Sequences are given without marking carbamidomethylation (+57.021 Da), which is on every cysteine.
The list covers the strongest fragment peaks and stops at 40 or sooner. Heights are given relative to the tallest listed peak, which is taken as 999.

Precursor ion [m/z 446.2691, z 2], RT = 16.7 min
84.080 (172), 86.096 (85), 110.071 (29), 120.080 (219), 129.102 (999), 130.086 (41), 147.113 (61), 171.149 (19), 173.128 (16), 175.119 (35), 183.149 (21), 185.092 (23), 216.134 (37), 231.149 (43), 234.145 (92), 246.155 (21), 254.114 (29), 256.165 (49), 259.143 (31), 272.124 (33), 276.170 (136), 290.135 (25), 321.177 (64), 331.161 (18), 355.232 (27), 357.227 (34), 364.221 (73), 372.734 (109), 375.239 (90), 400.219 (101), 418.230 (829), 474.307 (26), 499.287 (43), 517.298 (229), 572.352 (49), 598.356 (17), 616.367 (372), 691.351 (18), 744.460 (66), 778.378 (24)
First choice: FKVVPSSK
Assignment confidence: 99%
Modifications: none | Theoretical neutral mass: 890.5226 Da | Bonds covered: 7 of 7 | Source protein: Thioredoxin, putative (TGME49_209950, A0A125YN61) | Position in protein: 394-401 | Residues the ladder does not order: none
Explained peaks: K-NH3 immonium = 84.08 | F immonium = 120.08 | y1-H2O = 129.10 | y1-NH3 = 130.09 | y1 = 147.11 | PS internal = 185.09 | y2-H2O = 216.13 | y2 = 234.15 | PSS-H2O internal = 254.11 | b2-NH3 = 259.14 | PSS internal = 272.12 | b2 = 276.17 | y3 = 321.18 | b3-H2O = 357.23 | y7-NH3++ = 364.22 | y7++ = 372.73 | b3 = 375.24 | y4-H2O = 400.22 | y4 = 418.23 | b4 = 474.31 | y5-H2O = 499.29 | y5 = 517.30 | y6-H2O = 598.36 | y6 = 616.37 | y7 = 744.46

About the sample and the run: Sampled organism(s): Toxoplasma gondii ME49. Sample conditions: strain: ME49; extract: in-gel tryptic digest. The protein sample was treated with trypsin for digestion. Acquired on Orbitrap Eclipse.